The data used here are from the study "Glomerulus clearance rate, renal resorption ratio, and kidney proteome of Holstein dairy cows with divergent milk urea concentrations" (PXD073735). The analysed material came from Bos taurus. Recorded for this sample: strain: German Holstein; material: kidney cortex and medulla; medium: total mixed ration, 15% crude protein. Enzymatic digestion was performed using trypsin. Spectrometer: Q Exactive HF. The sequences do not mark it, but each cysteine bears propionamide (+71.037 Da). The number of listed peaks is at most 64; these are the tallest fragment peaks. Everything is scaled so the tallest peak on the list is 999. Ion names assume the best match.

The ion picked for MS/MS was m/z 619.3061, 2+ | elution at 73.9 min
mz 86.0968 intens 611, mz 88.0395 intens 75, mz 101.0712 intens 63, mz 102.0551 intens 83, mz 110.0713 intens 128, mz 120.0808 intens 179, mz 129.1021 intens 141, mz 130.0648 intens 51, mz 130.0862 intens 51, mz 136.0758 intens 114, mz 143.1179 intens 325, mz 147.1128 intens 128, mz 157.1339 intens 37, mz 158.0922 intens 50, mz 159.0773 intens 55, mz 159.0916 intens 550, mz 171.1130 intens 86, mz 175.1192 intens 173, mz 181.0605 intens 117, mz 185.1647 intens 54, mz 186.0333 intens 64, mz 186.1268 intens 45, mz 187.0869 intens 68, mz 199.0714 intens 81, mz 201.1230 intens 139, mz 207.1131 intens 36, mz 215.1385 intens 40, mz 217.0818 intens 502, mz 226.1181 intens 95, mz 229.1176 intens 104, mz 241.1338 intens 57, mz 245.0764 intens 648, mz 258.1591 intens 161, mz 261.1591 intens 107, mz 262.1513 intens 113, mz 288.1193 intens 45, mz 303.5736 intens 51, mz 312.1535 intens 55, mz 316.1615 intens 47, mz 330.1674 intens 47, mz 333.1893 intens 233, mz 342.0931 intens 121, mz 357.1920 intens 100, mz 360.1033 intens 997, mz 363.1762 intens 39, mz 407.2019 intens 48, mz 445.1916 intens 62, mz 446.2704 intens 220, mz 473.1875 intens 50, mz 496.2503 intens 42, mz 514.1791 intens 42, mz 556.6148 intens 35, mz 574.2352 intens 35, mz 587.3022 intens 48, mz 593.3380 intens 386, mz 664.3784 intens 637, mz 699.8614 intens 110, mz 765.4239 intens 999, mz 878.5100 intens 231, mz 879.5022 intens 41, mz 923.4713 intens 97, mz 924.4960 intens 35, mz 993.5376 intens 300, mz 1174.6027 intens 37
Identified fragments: [(175.1192, "y1"), (262.1513, "y2"), (333.1893, "y3"), (446.2704, "y4"), (593.3380, "y5"), (664.3784, "y6"), (765.4239, "y7"), (878.5100, "y8"), (993.5376, "y9"), (245.0764, "b2"), (360.1033, "b3"), (473.1875, "b4"), (574.2352, "b5"), (158.0922, "y1-NH3"), (316.1615, "y3-NH3"), (342.0931, "b3-H2O"), (88.0395, "a1"), (217.0818, "a2"), (445.1916, "a4"), (159.0773, "AS internal"), (201.1230, "DL-CO internal"), (215.1385, "LT internal"), (229.1176, "DL internal"), (261.1591, "FL internal"), (312.1535, "DLT-H2O internal"), (330.1674, "DLT internal"), (86.0968, "imm. L/I"), (102.0551, "imm. E"), (120.0808, "imm. F")]
Peptide: DEDLTAFLASR (0.99)
Molecular formula: C53H84N14O20
Intensity explained: 69%
Cleavages seen: 9 of 10
Protein: Protein amnionless (AMN, F1MQD9)
Position in protein: 176-186
Taxon: Bos taurus
Order not shown by the fragments: D1-E2